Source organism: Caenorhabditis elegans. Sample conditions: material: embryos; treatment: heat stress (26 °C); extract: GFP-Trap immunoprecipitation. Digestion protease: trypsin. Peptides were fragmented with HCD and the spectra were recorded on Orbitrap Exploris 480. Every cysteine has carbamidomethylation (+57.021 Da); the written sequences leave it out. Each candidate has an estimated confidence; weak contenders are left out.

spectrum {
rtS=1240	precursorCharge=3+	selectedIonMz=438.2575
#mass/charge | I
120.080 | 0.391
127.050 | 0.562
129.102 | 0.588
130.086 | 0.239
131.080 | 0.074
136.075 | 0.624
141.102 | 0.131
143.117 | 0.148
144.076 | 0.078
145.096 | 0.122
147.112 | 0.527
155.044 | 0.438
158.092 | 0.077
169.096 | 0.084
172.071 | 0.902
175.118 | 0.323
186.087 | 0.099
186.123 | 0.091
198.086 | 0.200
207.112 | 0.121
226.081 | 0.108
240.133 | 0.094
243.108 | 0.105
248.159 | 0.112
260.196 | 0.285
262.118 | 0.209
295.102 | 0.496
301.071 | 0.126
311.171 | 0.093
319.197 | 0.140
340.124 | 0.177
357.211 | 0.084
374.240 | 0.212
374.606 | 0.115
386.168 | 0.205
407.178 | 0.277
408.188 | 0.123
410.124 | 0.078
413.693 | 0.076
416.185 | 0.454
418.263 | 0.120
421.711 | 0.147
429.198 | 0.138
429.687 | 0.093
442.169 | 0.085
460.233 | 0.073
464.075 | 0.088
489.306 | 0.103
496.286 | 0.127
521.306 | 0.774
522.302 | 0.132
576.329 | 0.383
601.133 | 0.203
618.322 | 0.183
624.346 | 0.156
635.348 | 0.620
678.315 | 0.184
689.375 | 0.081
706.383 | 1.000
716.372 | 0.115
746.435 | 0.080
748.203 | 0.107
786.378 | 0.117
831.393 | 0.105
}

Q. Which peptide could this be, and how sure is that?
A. GKPAAAAGLSAVATK
Probability: 99%
Other candidates: -

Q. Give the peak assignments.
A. 129.102 = y(1)-H2O+, 130.086 = y(1)-NH3+, 147.112 = y(1)+, 169.096 = b(2)-NH3+, 186.123 = b(2)+, 240.133 = b(6)-NH3++, 248.159 = y(2)+, 319.197 = y(3)+, 418.263 = y(4)+, 489.306 = y(5)+, 496.286 = b(6)+, 576.329 = y(6)+, 624.346 = b(8)+, 746.435 = y(8)+

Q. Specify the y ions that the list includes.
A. y1, y2, y3, y4, y5, y6 and y8.

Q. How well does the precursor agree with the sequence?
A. We calculate m/z 438.2576, so the error is -0.3 ppm.